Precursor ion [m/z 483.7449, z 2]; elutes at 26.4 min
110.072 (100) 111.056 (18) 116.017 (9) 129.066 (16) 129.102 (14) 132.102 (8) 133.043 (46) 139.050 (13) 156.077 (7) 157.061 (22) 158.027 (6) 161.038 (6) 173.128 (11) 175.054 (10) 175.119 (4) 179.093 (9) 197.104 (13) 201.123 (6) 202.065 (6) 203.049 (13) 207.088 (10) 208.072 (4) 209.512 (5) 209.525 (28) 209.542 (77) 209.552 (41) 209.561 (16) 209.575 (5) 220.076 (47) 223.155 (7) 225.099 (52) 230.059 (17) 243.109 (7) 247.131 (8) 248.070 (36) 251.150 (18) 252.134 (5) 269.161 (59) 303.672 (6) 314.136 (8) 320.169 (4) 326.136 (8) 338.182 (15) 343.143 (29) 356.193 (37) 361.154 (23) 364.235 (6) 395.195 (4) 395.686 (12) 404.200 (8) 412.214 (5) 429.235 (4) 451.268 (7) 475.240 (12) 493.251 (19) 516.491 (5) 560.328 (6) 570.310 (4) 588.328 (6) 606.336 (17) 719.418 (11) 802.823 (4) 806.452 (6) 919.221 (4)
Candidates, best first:
#1 C[Carbamidomethyl]SLLHSHI, 0.99
Elemental formula: C41H67N13O12S
Calculated mass: 965.4753 Da
Precursor mass error: -0.0 ppm
Matched intensity: 60%
Observed mass: 965.475 Da
Cleavage: one end was not made by the enzyme
Stretches of unproven order: none
Ion assignments: 110.07 Imm-H, 132.10 y1+, 133.04 a1+, 173.13 int. SL-CO, 197.10 int. HS-CO, 201.12 int. SL, 207.09 int. HS-H2O, 220.08 a2+, 225.10 int. HS, 230.06 b2-H2O+, 247.13 y4++, 248.07 b2+, 251.15 y2-H2O+, 269.16 y2+, 303.67 y5++, 338.18 y3-H2O+, 343.14 b3-H2O+, 356.19 y3+, 361.15 b3+, 364.24 int. LLH, 451.27 int. SLLH, 475.24 y4-H2O+, 493.25 y4+, 588.33 y5-H2O+, 606.34 y5+, 719.42 y6+, 806.45 y7+

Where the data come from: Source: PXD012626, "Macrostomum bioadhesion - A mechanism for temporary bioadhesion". Source organism: Macrostomum lignano. Conditions of this sample: strain: DV1. The peptides result from digestion with trypsin. Note that the data were acquired on Q Exactive with HCD fragmentation.